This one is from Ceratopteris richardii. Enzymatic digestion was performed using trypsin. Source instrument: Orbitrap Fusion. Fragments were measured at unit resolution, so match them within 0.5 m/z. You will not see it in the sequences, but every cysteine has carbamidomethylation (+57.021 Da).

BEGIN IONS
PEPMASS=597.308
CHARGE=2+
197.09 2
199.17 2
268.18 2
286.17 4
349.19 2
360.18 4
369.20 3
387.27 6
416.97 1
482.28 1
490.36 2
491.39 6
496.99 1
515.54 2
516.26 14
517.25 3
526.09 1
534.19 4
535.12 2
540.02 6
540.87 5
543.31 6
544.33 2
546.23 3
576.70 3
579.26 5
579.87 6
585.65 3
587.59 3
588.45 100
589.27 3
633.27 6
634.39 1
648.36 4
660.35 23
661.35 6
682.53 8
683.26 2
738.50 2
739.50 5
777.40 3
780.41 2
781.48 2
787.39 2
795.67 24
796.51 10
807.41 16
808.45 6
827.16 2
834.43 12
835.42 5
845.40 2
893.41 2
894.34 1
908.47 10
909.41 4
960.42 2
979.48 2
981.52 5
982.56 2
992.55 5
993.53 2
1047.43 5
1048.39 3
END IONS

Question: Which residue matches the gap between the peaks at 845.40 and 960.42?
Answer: Observed 115.02, residue mass 115.03, matched to aspartate (D).

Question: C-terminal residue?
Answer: Lysine (K).

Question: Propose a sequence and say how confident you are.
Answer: [+42.0106]-ATATFPTLDSK - 0.99

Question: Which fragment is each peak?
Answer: {"y(3) +DSK": 349.19, "y(6) +PTL": 660.35, "y(7) +F": 807.41, "y(8) +T": 908.47, "y(9) 2+ +A": 490.36, "b(3) +[+42.0106]-ATA": 286.17, "b(4) +T": 387.27, "b(5) +F": 534.19, "b(8) +PTL": 845.40, "b(9) +D": 960.42, "b(10) +S": 1047.43, "y(5)-NH3": 546.23, "b(4)-H2O": 369.20, "b(5)-H2O": 516.26, "p-H2O 2+": 588.45, "b(5)-H2O 13C": 517.25, "b(5) 13C": 535.12, "y(6) 13C": 661.35, "y(7) 13C": 808.45, "y(8) 13C": 909.41, "b(10) 13C": 1048.39}